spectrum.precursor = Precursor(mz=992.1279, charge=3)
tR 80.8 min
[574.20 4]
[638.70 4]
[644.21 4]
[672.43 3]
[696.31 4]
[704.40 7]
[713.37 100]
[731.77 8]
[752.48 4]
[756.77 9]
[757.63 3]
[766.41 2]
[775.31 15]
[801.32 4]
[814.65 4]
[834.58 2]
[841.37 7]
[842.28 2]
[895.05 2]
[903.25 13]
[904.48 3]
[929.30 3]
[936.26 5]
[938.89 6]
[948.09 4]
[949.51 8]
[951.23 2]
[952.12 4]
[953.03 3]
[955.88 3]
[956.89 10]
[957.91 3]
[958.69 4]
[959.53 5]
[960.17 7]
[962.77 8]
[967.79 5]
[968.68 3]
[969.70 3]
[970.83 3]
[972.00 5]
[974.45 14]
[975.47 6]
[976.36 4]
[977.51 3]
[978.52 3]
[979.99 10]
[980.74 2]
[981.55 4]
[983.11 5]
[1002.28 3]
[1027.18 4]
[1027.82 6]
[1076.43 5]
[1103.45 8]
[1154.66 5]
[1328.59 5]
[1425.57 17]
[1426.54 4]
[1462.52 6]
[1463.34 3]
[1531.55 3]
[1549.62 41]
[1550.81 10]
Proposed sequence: [TMT6plex]-ANEGAEFQAEDASPPGATVC[Carbamidomethyl]VQDEPR, 0.90
Modified residues: a TMT 6/10/11-plex tag on the N-terminus and carbamidomethylation on C20
Monoisotopic mass: 2973.3613 Da
Matched intensity: 53%
Cleavages seen: 7 of 25
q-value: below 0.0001
Protein: Paralemmin-3 (Palm3, A2TJV2)
Protein positions: 608-633
Precursor neutral mass: 2973.362 Da
Residues the ladder does not order: A1-E6, F7-Q8, A9-A12, P14-A17, T18-V19, C20-V21, Q22-R26
Annotated peaks: {"y5": 644.21, "y13 2+": 713.37, "b12 2+": 731.77, "y14 2+": 756.77, "b13 2+": 775.31, "b6": 801.32, "y7": 903.25, "b8": 1076.43, "y9": 1103.45, "y13": 1425.57, "y13 13C": 1426.54, "b12": 1462.52, "b12 13C": 1463.34, "b13-H2O": 1531.55, "b13": 1549.62, "b13 13C": 1550.81}

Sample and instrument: This one is from Mus musculus. Protein digestion was performed with trypsin. Fragment ions were generated by CID. Fragment masses are of low resolution, good to about 0.5 m/z.